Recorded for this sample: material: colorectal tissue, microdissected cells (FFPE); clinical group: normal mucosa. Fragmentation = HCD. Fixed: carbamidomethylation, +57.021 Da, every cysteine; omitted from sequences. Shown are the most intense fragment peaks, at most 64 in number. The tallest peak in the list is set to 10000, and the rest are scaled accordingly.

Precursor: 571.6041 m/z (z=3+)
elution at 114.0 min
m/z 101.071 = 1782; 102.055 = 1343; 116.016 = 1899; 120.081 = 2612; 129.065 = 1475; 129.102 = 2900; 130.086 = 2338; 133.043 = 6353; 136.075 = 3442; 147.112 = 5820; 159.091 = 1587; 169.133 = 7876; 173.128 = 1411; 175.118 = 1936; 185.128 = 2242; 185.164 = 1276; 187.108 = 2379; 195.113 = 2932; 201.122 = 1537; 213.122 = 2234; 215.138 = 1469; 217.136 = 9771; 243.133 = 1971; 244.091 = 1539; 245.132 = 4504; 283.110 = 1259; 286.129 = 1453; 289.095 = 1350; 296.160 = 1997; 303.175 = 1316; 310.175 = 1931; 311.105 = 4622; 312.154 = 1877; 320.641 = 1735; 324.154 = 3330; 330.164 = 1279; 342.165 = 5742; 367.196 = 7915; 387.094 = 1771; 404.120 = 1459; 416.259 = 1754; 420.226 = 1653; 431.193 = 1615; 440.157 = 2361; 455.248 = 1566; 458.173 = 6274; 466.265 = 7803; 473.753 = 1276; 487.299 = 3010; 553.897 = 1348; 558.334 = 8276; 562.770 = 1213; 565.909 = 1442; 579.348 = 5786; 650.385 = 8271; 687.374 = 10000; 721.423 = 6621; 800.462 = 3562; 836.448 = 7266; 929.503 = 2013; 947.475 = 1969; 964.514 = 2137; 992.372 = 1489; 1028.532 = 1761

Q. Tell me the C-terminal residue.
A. Residue: lysine (K).

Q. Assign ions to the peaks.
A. imm Q at 101.071; y1-H2O at 129.102; y1-NH3 at 130.086; imm C(cam) at 133.043; imm Y at 136.075; y1 at 147.112; a2 at 217.136; int ADG at 244.091; b2 at 245.132; y2 at 310.175; y3 at 367.196; int CQD at 404.120; b4 at 431.193; y4 at 466.265; y9-H2O++ at 473.753; y10++ at 562.770; y5 at 579.348; y6 at 650.385; y7 at 721.423; y8 at 836.448; y9-NH3 at 947.475; y9 at 964.514; b9 at 992.372

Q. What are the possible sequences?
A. LMADGTCQDAAIVGYK, 99%

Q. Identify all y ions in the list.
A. y1, y2, y3, y4, y5, y6, y7, y8, y9 and y10.

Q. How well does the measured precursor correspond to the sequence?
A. theoretical_mz=571.6043; error=-0.3 ppm.

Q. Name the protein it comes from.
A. Profilin-1 (PFN1, P07737), residues 11 to 26.